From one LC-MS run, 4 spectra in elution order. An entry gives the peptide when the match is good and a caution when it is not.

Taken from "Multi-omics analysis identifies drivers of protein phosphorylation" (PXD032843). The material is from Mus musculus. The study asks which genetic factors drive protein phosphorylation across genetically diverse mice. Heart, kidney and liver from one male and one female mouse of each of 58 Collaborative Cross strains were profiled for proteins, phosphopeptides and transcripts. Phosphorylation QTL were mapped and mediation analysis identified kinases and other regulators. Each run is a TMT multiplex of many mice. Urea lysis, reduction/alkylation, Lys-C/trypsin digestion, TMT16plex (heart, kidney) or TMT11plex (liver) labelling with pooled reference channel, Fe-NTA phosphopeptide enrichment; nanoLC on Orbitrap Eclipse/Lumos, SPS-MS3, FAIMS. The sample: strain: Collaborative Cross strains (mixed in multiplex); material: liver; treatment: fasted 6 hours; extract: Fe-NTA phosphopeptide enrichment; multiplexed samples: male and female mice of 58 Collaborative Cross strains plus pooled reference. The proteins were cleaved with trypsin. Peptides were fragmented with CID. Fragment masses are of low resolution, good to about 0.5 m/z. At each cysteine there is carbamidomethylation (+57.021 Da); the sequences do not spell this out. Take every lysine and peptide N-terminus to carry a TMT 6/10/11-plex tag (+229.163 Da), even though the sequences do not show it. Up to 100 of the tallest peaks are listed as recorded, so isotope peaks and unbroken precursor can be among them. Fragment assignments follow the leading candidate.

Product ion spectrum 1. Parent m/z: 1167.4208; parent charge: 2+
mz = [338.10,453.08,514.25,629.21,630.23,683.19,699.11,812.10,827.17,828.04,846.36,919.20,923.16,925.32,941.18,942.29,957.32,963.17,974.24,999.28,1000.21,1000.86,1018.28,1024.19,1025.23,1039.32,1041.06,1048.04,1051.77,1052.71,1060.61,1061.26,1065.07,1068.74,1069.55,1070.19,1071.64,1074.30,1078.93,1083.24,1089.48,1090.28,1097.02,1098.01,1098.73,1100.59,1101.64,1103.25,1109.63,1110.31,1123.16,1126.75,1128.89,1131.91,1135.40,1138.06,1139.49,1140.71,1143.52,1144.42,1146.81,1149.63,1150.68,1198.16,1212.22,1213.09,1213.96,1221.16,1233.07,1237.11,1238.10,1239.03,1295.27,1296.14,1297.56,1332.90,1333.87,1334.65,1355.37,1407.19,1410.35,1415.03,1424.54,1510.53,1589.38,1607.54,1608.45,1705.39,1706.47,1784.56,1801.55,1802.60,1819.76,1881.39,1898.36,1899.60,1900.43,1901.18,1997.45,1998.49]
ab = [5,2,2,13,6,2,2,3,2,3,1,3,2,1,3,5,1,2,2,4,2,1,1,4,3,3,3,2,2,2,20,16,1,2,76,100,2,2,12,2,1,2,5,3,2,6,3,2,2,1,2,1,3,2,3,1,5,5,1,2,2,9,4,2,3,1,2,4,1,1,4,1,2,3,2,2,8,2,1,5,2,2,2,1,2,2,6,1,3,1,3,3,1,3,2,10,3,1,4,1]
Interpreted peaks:
338.10,y2 +YR
453.08,y3 +D
683.19,y5 +TE
812.10,y6 +E
941.18,y7 +E
514.25,b2 +FH
629.21,b3 +D
1212.22,b8
1881.39,b13
1024.19,y8-H3PO4
1139.49,y9-H3PO4
1607.54,y13-H3PO4
827.17,b5-H3PO4
999.28,b7-H3PO4
1295.27,b9-H3PO4
1424.54,b10-H3PO4
1069.55,a7
630.23,b3+i
1000.21,b7-H3PO4+i
1025.23,y8-H3PO4+i
1213.09,b8+i
Match: FHDS[Phospho]EGDDT[Phospho]EETEDYR, probability 85%
PTMs: phosphorylation on S4 and phosphorylation on T9
Cleavages seen: 8 of 15
Precursor neutral mass: 2332.827 Da
Residues whose order the peaks leave open: F1-H2, S4-D8, T12-E13, Y15-R16

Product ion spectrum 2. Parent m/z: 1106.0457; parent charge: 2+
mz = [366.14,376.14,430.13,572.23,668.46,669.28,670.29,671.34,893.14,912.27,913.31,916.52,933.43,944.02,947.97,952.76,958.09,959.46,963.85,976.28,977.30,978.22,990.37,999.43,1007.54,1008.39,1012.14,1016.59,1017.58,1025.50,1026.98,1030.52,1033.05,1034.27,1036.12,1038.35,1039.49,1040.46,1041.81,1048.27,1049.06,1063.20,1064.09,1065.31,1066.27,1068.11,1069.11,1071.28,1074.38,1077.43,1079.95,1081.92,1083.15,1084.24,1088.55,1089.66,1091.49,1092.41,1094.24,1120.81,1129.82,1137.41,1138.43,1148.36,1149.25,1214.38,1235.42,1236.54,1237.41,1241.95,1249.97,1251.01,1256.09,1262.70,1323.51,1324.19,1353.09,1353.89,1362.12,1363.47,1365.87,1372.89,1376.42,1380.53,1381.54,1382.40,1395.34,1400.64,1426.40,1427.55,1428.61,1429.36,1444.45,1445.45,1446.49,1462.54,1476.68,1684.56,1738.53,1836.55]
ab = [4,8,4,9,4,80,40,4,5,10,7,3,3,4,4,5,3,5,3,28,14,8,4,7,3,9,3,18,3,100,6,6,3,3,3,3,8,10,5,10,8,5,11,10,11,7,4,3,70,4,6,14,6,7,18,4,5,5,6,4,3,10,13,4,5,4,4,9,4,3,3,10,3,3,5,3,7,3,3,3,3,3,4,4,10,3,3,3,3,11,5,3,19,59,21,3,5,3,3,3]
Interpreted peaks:
376.14,y1 +K
669.28,y4 +PPV
430.13,b2 +AE
976.28,b7
1137.41,y9-H3PO4
959.46,b7-NH3
1444.45,b12-H3PO4
572.23,y3 or a4
670.29,y4+i
977.30,b7+i
Match: AELGM[Oxidation]NDSPSQS[Phospho]PPVK, probability 85%
PTMs: oxidation on M5 and phosphorylation on S12
Cleavages seen: 4 of 15
Precursor neutral mass: 2210.077 Da
Residues whose order the peaks leave open: A1-E2, L3-D7, S8-S12, P13-V15

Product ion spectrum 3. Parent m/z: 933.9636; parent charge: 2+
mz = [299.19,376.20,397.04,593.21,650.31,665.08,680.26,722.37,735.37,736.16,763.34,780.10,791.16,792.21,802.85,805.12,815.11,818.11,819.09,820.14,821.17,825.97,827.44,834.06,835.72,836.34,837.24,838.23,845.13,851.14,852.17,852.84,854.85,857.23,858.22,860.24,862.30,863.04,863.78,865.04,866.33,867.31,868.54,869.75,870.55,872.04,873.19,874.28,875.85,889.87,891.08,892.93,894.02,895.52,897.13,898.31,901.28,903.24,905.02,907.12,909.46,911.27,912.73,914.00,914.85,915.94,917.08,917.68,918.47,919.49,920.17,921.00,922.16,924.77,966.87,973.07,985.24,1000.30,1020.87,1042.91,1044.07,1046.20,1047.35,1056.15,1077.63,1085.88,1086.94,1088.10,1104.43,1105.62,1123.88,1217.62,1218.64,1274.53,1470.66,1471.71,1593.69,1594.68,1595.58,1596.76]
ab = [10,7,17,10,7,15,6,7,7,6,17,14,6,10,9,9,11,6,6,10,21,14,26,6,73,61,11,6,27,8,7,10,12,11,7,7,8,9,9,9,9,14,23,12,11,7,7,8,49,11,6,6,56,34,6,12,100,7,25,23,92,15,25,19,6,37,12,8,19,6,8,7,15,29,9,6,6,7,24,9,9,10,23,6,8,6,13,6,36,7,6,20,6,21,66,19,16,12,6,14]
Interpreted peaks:
1047.35,y11
1104.43,y12 +G
1217.62,y13 +L
1274.53,y14 +G
1470.66,y16 +PV
397.04,b1 +S[Phospho]
593.21,b3 +PV
650.31,b4 +G
763.34,b5 +L
722.37,b6-H3PO4
735.37,a5
1593.69,a15
924.77,prec-H2O^2
1105.62,y12+i
1218.64,y13+i
1471.71,y16+i
Match: S[Phospho]PVGLGPEGVSSASSAR, probability 99%
PTMs: phosphorylation on S1
Cleavages seen: 5 of 16
Precursor neutral mass: 1865.913 Da
Residues whose order the peaks leave open: P2-V3, P7-R17

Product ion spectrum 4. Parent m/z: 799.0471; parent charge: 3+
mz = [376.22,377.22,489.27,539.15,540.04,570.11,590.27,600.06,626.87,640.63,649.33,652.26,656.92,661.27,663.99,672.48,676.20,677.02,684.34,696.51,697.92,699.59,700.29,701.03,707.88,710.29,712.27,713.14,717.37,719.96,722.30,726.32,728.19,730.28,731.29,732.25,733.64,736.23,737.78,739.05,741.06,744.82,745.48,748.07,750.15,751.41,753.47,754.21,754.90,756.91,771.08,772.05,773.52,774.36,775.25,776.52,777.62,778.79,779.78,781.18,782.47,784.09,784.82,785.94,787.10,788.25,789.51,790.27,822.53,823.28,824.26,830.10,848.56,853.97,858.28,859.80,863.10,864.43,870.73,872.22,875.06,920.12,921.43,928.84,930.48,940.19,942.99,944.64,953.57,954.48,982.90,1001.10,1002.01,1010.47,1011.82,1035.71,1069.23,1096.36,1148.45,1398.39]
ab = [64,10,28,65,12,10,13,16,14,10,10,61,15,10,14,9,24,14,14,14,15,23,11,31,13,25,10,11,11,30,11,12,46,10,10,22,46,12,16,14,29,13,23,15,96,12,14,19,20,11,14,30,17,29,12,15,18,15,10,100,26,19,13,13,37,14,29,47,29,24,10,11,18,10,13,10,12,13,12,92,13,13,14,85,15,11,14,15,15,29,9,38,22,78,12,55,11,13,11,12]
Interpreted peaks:
376.22,y1 +K
539.15,y2 +Y
652.26,y3 +L
781.18,y4 +E
728.19,y10^2
712.27,b4
940.19,b6 +VE
1069.23,b7 +E
1398.39,b10 +EEA
699.59,b10^2
872.22,b13^2 +SEE
928.84,b14^2 +L
1010.47,b15^2 +Y
663.99,y9^2 or b9^2
377.22,y1+i
540.04,y2+i
Match: SLS[Phospho]DVEEEEASEELYK, probability 80% / S[Phospho]LSDVEEEEASEELYK, probability 15%
The doubt is over which residue is modified.
Precursor neutral mass: 2394.119 Da